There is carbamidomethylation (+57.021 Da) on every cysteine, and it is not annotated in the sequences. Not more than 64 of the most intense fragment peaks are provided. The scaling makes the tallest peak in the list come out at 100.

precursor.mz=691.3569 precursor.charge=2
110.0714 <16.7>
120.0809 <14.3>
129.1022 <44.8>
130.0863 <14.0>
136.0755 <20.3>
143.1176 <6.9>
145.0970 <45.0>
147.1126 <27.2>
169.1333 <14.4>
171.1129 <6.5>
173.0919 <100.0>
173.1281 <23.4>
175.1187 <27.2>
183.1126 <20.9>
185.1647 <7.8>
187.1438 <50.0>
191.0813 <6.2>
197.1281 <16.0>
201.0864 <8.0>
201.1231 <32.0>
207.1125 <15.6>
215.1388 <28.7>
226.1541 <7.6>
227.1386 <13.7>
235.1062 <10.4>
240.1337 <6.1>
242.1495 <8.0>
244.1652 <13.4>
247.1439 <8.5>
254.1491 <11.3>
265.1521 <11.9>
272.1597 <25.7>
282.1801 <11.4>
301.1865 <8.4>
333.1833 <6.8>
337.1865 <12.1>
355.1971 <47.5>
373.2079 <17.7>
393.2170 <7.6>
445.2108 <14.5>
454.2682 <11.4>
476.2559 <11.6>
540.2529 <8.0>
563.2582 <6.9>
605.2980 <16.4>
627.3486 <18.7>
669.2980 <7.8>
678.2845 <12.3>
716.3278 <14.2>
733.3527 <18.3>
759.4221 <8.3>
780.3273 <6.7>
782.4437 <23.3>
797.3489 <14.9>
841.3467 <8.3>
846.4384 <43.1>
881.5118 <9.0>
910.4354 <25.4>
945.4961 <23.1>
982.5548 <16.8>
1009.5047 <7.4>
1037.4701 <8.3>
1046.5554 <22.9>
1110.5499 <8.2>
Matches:
* TAVTVLQEM[Oxidation]M[Oxidation]VK (prob. 0.99)
Modified residues: oxidation on M9 and oxidation on M10
Molecular formula: C58H104N14O20S2
Precursor mass error: -0.0 ppm
Explained intensity: 49%
Backbone bonds with an ion: 9 of 11
Observed mass: 1380.699 Da
Interpreted peaks:
173.09 b2
355.20 b4-H2O
145.10 a2
129.10 y1-H2O
846.44 y7-CH4SO
147.11 y1
272.16 b3
910.44 y7
1046.56 y9-CH4SO
733.35 y6-CH4SO
373.21 b4
605.30 y5-CH4SO
797.35 y6
130.09 y1-NH3
244.17 a3
476.26 y4-CH4SO
454.27 b5-H2O
254.15 b3-H2O
1110.55 y9
540.25 y4
669.30 y5
393.22 y3
1009.50 y8
780.33 y6-NH3

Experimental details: Species listed for the study: Spodoptera frugiperda and Trichoplusia ni. Sample details: strain: Sf21; material: cells; extract: tryptic peptides, high pH reversed-phase prefractionated; method: MaxQuant Andromeda peak list, HCD FTMS. Proteolysis was carried out with trypsin. Peaks come from MaxQuant's processed lists, in which most multiply charged fragments are given as 1+.